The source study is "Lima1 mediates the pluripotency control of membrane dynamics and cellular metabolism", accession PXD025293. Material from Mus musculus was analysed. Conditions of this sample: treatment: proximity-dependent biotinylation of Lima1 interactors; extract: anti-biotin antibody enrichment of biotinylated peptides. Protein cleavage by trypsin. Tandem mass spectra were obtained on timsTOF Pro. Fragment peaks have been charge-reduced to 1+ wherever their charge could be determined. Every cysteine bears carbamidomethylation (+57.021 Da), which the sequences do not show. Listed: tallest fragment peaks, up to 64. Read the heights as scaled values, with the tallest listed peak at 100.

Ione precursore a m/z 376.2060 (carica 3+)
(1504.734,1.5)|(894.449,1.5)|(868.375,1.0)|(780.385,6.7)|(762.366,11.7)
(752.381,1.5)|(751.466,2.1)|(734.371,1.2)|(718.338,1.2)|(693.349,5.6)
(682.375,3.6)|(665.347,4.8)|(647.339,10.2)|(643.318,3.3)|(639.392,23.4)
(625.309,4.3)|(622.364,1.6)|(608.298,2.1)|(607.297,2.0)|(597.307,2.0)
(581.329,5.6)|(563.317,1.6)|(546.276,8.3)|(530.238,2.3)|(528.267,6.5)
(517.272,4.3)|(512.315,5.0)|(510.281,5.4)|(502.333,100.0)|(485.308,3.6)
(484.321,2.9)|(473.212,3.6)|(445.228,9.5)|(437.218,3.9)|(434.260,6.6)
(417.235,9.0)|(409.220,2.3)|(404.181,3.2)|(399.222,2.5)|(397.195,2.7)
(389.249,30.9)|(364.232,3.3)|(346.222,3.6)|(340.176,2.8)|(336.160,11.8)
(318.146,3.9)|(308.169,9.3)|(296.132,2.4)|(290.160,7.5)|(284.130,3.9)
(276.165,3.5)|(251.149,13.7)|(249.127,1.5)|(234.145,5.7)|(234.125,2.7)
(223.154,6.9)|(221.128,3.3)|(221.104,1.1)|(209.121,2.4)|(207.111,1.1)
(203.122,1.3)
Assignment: HLGHTFSLSK (confidence 0.99)
Modified residues: none
Chemical formula: C51H79N15O14
Monoisotopic mass: 1125.5931 Da
Precursor mass error: +2.7 ppm
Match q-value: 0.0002
Protein match: Leucine--tRNA ligase, cytoplasmic (Lars1, Q8BMJ2)
Residues: 62-71
Protein's organism: Mus musculus
Precursor neutral mass: 1125.596 Da
Specificity: one end was not made by the enzyme
Stretches of unproven order: H1-L2, S9-K10
Identified fragments: 209.121 [y4-NH3^2+] | 223.154 [a2] | 234.145 [y2] | 251.149 [b2] | 290.160 [b3-H2O] | 308.169 [b3] | 409.220 [int. LGHT] | 417.235 [y4-NH3] | 434.260 [y4] | 445.228 [b4] | 473.212 [int. HTFS] | 528.267 [b5-H2O] | 546.276 [b5] | 563.317 [y5-H2O] | 581.329 [y5] | 665.347 [y6-NH3] | 682.375 [y6] | 693.349 [b6] | 752.381 [a7] | 762.366 [b7-H2O] | 780.385 [b7]